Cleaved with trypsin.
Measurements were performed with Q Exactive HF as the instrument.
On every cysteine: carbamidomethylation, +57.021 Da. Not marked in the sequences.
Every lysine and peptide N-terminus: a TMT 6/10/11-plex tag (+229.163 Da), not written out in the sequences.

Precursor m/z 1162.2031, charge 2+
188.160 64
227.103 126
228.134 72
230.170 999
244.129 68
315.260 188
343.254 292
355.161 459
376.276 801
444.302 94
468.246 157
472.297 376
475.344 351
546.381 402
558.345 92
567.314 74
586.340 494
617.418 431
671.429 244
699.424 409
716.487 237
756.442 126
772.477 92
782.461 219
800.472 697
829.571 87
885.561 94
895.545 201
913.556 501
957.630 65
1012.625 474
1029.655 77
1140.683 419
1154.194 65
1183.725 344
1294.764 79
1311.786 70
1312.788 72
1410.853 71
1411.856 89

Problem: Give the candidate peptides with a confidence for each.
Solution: LENLTIVQPEQIVAAVK - 99%

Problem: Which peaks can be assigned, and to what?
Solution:
376.276 y1 +K
475.344 y2 +V
546.381 y3 +A
617.418 y4 +A
716.487 y5 +V
829.571 y6 +I
957.630 y7 +Q
1183.725 y9 +PE
1311.786 y10 +Q
1410.853 y11 +V
343.254 b1 +L
472.297 b2 +E
586.340 b3 +N
699.424 b4 +L
800.472 b5 +T
913.556 b6 +I
1012.625 b7 +V
1140.683 b8 +Q
1294.764 y10-NH3
782.461 b5-H2O
895.545 b6-H2O
315.260 a1
444.302 a2
558.345 a3
671.429 a4
772.477 a5
885.561 a6
227.103 int(PE)
228.134 int(NL)
355.161 int(QPE)
468.246 int(PEQI)
567.314 int(PEQIV)
230.170 cleaved tag
1312.788 y10 13C
1411.856 y11 13C

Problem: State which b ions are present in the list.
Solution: b1, b2, b3, b4, b5, b6, b7 and b8.

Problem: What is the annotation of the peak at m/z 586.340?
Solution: The peak at m/z 586.340 is assigned to b3, which represents the first 3 residues (LEN), charge 1+.

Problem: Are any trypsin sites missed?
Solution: There are none.

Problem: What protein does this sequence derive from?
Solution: Pyruvate/2-oxoglutarate dehydrogenase complex dehydrogenase (E1) component (Synpcc7942_0143, Q31RZ4), residues 303 to 319; it is shared, with other genes numbering 1.